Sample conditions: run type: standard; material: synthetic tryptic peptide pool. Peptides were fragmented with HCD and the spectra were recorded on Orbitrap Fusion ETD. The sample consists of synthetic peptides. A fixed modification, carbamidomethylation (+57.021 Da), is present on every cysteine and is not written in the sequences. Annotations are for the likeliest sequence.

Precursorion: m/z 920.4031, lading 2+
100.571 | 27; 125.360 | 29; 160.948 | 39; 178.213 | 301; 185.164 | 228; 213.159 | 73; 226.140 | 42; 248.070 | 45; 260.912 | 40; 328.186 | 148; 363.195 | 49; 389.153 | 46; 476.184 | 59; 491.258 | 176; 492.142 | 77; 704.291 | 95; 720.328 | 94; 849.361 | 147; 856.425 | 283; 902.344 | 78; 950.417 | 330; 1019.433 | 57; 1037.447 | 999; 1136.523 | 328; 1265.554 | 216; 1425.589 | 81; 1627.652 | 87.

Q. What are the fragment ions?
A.
363.195  y3 +STR
491.258  y4 +Q
720.328  y6 +ND
849.361  y7 +E
950.417  y8 +T
1037.447  y9 +S
1136.523  y10 +V
1265.554  y11 +E
1425.589  y12 +C
1627.652  y14 +DS
213.159  b2 +VL
328.186  b3 +D
704.291  b6 +SCE
1019.433  y9-18
185.164  a2
248.070  int(SC)
389.153  int(CEV)
476.184  int(LDSC)
492.142  int(DSCE)

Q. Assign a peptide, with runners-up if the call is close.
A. VLDSCEVSTENDQSTR (0.99)

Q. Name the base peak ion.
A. What appears at m/z 1037.447 is y9, namely the last 9 residues (STENDQSTR), charge 1+.

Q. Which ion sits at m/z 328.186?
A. At m/z 328.186 the ion is b3, which denotes the first 3 residues (VLD), charge 1+.

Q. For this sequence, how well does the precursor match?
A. From the calculated m/z, 920.4049, an error of -1.9 ppm follows.